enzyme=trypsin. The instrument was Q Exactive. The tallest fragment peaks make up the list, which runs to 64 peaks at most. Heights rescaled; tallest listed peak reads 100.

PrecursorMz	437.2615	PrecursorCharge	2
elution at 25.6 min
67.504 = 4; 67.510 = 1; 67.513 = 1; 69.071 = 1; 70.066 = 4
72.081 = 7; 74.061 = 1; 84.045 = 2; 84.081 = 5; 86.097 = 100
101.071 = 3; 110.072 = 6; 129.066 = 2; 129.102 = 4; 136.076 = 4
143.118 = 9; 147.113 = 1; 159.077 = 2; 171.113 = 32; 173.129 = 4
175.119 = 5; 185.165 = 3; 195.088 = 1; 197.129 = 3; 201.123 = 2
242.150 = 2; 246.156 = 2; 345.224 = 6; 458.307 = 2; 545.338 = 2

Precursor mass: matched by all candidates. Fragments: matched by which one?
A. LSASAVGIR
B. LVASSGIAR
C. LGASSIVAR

C fits best.

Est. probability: 99%
Annotated peaks: 175.119 is y1, 246.156 is y2, 345.224 is y3, 458.307 is y4, 545.338 is y5, 171.113 is b2, 242.150 is b3, 143.118 is a2, 101.071 is internal GA-28, 129.066 is internal GA, 159.077 is internal AS, 173.129 is internal SI-28, 201.123 is internal SI, 72.081 is imm V, 86.097 is imm L/I